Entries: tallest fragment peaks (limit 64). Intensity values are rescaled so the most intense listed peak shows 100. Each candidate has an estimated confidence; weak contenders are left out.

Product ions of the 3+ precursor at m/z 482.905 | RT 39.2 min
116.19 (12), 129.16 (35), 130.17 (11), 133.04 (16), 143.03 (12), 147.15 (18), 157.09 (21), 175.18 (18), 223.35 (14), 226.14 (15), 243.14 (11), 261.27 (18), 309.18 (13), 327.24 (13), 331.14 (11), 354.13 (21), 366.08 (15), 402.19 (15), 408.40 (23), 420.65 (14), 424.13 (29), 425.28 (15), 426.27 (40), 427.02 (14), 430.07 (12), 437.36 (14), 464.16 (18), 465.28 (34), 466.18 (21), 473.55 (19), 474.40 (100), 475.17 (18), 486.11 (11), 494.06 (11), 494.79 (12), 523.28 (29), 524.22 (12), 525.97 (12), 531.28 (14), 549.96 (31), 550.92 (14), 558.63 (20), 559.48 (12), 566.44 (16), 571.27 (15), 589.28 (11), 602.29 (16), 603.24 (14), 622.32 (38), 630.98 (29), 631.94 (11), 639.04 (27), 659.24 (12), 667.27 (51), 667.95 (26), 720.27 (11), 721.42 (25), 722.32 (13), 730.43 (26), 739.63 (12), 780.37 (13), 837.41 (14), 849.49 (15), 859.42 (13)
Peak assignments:
  175.18 y1
  331.14 b3
  402.19 y3
  426.27 y11^3
  494.79 y9^2
  523.28 b10^2
  531.28 y4
  549.96 y10-H2O^2
  602.29 y5
  639.04 y11^2
  667.27 y12^2
  730.43 y7
  859.42 y8
Putative IDs:
- LGC(+57.02)QEEGAAEVKR (0.99)
Explained intensity: 24% | Bond coverage: 10 of 12 | Protein: G protein-coupled receptor kinase 5 (Grk5, Q8VEB1) | Residues: 432-444 | Taxon: Mus musculus | Precursor neutral mass: 1445.693 Da | Order not fixed by the main ion series: G7-A8, V11-K12

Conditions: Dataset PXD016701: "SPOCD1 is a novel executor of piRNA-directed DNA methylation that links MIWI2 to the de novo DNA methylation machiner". The sample under study is from Mus musculus. Experimental condition: material: foetal testis; time: embryonic day 16.5; genotype: wild type; treatment: benzonase; extract: anti-HA immunoprecipitation. Proteins were subjected to digestion with trypsin. Setup: Orbitrap Fusion Lumos, HCD. MS2 resolution: low (0.5 m/z tolerance).